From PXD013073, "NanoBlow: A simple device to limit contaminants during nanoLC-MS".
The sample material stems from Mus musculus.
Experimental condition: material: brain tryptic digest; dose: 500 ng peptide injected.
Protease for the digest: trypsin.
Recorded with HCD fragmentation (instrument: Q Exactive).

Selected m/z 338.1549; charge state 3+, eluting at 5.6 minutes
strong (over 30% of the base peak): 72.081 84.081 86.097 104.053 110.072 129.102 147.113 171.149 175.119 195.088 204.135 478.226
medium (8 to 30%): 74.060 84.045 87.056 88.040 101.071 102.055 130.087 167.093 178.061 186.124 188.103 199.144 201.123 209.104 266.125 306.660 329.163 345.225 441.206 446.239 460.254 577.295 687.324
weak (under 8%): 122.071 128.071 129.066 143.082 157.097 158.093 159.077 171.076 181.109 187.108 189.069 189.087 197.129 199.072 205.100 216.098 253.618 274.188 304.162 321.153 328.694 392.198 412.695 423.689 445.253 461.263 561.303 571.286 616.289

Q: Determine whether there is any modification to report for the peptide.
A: No reportable modification.

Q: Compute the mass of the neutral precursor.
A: Neutral mass: 1011.443 Da; formula: (m/z − 1.00728) × 3.

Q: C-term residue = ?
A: Lysine, written K.

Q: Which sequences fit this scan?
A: {"MGHAHSGMGK": 0.99}

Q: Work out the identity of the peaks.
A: 74.060: y1^2, 84.081: immonium K-NH3, 104.053: immonium M, 110.072: immonium H, 129.102: y1-H2O, 130.087: y1-NH3, 147.113: y1, 186.124: y2-H2O, 187.108: y2-NH3, 189.069: b2, 204.135: y2, 266.125: int(GHA), 392.198: y4, 412.695: y8^2, 441.206: y9^2, 616.289: y6, 687.324: y7

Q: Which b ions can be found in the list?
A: b2.

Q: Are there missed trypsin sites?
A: No missed sites.